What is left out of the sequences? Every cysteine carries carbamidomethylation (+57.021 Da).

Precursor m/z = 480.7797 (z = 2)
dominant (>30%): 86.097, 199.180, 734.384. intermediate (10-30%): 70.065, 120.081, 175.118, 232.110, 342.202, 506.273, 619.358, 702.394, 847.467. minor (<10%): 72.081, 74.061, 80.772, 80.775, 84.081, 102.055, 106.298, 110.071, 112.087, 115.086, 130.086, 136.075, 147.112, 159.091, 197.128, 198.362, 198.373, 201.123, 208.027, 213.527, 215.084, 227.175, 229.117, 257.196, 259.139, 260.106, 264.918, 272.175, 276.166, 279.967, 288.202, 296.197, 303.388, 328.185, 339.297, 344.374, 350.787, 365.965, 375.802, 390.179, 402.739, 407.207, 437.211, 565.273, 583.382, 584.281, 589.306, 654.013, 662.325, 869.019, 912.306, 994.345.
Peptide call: LLDLVMTR (very strong, 99%)
Modified residues: none
Molecular formula: C42H77N11O12S
Calculated monoisotopic mass: 959.5474 Da
Bonds covered: 7 of 7
Source protein: Putative rab (A0A3Q0KN12)
Taxon: Schistosoma mansoni
Precursor neutral mass: 959.545 Da
Ions assigned: Imm-V 72.081, Imm-T 74.061, Imm-L/I 86.097, Imm-R-17 112.087, y1 175.118, a2 199.180, internal LD-28 201.123, b2 227.175, internal LD 229.117, y2-17 259.139, y2 276.166, internal DLV 328.185, b3 342.202, y3-17 390.179, y3 407.207, y4 506.273, y5 619.358, y6 734.384, y7 847.467

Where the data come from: The sample analysed here came from Schistosoma mansoni. Enzyme used for proteolysis: trypsin. Spectrometer: Q Exactive HF.